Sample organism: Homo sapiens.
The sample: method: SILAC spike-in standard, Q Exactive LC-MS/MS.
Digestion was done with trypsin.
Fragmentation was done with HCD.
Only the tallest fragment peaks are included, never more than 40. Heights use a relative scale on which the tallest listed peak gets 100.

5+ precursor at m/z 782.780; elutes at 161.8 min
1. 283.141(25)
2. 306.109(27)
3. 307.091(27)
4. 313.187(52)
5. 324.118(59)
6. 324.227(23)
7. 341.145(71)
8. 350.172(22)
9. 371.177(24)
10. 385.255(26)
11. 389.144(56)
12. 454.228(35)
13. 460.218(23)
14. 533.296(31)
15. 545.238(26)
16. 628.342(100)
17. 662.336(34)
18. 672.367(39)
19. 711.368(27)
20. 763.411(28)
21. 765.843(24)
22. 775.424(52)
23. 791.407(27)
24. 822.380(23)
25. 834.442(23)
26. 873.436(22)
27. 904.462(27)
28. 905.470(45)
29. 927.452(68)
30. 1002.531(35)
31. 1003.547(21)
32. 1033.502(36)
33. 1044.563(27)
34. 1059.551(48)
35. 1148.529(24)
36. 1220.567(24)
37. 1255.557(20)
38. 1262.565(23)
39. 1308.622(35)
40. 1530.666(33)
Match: NPELPNAAQAQKEEQLKIDEAESLNDEELEEKEK via the M+1 peak
Confidence: 25%
Close rivals: NPELPN[Deamidated]AAQAQKEEQLKIDEAESLNDEELEEKEK (prob. 20%); NPELPNAAQ[Deamidated]AQKEEQLKIDEAESLNDEELEEKEK (prob. 10%); NPELPNAAQAQ[Deamidated]KEEQLKIDEAESLNDEELEEKEK (prob. 10%)
Labelled peaks, taking the likeliest candidate: 283.141: int. PNA, 324.118: b3-17, 341.145: b3, 454.228: b4, 533.296: y4, 662.336: y5, 775.424: y6, 904.462: y7, 905.470: y7 iso1, 1033.502: y8, 1059.551: b19^2+, 1148.529: y9, 1262.565: y10